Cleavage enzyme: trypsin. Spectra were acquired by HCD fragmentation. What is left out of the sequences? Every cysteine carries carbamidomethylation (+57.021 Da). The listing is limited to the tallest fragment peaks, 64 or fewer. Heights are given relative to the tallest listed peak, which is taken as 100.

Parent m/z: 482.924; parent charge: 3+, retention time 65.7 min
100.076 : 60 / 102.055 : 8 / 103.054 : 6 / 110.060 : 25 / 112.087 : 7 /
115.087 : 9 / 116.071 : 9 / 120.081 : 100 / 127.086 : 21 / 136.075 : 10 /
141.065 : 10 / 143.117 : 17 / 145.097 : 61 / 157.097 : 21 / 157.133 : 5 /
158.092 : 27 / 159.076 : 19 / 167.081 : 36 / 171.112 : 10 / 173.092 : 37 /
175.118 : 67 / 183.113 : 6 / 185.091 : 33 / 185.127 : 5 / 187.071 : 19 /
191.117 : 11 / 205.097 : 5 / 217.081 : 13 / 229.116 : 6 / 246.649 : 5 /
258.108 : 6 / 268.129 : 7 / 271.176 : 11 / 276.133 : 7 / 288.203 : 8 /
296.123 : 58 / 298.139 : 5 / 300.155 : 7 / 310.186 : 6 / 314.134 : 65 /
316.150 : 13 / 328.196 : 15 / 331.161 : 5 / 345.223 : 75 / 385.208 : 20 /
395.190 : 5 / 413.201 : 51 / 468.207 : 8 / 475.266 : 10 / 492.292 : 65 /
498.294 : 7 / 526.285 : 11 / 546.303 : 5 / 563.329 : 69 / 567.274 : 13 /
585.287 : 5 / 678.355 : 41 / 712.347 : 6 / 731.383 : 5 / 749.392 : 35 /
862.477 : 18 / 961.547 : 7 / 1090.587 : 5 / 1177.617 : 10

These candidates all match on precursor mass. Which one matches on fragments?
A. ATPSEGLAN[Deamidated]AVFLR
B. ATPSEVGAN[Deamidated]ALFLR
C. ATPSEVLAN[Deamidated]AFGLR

C, i.e. ATPSEVLAN[Deamidated]AFGLR.

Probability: 99%
Peak labels:
mz,ion
102.055,immonium E
112.087,immonium R-NH3
120.081,immonium F
143.117,internal GL-CO
145.097,a2
157.097,internal PS-CO
157.133,internal LA-CO
158.092,y1-NH3
159.076,internal AN[Deamidated]-CO
167.081,internal PS-H2O
171.112,internal GL
173.092,b2
175.118,y1
185.091,internal PS
185.127,internal LA
187.071,internal AN[Deamidated]
205.097,internal FG
217.081,internal SE
229.116,internal EV
246.649,y4++
258.108,internal AN[Deamidated]A
271.176,y2-NH3
276.133,internal AFG
288.203,y2
296.123,internal PSE-H2O
298.139,internal SEV-H2O
300.155,internal LAN[Deamidated]
314.134,internal PSE
316.150,internal SEV
328.196,y3-NH3
345.223,y3
413.201,internal PSEV
468.207,b5-H2O
475.266,y4-NH3
492.292,y4
526.285,internal PSEVL
546.303,y5-NH3
563.329,y5
567.274,b6-H2O
585.287,b6
678.355,y6
749.392,y7
862.477,y8
961.547,y9
1090.587,y10
1177.617,y11